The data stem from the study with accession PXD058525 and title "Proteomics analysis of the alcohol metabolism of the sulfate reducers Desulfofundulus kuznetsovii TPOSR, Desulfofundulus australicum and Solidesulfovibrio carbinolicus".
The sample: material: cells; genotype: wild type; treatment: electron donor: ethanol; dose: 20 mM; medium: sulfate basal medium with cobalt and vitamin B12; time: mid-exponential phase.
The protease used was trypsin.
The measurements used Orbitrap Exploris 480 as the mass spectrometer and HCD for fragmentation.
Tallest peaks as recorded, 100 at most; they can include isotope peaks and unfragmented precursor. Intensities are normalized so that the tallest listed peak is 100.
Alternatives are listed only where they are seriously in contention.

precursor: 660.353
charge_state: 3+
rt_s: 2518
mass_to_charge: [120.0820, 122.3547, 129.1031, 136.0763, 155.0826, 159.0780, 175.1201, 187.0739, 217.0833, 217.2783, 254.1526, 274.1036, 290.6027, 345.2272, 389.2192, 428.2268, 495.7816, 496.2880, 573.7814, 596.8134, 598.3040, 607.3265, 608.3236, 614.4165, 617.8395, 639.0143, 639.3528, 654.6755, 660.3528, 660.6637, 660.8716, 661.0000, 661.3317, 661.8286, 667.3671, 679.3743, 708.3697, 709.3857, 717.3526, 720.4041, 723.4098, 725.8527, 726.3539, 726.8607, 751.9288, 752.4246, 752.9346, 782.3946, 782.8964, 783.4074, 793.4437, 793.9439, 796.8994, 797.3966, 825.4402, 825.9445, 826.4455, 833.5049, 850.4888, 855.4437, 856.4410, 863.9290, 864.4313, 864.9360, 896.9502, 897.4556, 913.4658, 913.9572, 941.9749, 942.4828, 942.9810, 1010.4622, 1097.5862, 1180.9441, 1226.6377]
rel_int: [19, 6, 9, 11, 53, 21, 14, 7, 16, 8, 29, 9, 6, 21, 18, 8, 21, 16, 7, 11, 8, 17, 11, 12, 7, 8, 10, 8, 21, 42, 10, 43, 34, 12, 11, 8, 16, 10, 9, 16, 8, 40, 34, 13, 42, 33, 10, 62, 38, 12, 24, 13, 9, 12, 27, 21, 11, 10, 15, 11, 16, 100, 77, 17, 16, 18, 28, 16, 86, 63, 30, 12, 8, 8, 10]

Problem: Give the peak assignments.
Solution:
- y1, 175.1201
- y3, 345.2272
- y5, 607.3265
- y6, 720.4041
- y7, 833.5049
- y12(2+), 723.4098
- y13(2+), 751.9288
- y14(2+), 825.4402
- b2, 217.0833
- b10(2+), 573.7814
- y14-CH4SO(2+), 793.4437
- parent-CH4SO(3+), 639.0143
- parent-NH3(3+), 654.6755
- parent(3+), 660.3528
- Imm-F, 120.0820
- parent-CH4SO(3+)+i, 639.3528
- y13(2+)+i, 752.4246
- y14-CH4SO(2+)+i, 793.9439
- y14(2+)+i, 825.9445
- y14(2+)+2i, 826.4455

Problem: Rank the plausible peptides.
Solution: TDLM[+15.9949]GLVREDLIFDLGR
Match confidence: secure

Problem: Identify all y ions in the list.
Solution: y1, y3, y5, y6, y7, y12, y13 and y14.

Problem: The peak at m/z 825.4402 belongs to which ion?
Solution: m/z 825.4402 = y14(2+); the last 14 residues (MGLVREDLIFDLGR), charge 2+.